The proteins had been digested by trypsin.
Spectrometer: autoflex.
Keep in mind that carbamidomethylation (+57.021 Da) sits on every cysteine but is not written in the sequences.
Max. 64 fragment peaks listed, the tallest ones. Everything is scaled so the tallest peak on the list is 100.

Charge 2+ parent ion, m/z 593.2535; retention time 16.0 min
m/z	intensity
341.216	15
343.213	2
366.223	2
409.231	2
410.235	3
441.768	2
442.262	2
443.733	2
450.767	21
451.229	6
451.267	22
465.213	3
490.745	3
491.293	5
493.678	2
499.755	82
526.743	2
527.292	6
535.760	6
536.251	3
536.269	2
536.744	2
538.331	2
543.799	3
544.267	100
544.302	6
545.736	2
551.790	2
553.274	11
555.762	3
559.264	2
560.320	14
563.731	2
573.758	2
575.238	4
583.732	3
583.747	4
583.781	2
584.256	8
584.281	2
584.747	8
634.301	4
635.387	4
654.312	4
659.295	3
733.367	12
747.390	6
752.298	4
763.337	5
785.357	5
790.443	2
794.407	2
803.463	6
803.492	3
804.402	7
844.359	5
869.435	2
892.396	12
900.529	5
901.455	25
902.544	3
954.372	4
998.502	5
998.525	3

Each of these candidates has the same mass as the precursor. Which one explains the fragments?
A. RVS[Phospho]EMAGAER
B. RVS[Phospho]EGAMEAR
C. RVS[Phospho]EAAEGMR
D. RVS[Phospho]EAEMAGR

Candidate D. Matched b and y fragment ions: 2 for A, 2 for B, 2 for C and 4 for D.

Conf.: very strong, 99%
Fragment assignments: 544.267 [precursor-98^2+] | 584.256 [precursor-18^2+] | 584.747 [precursor-17^2+] | 634.301 [y6] | 654.312 [b6-98] | 752.298 [b6] | 763.337 [y7] | 785.357 [b7-98] | 954.372 [b8]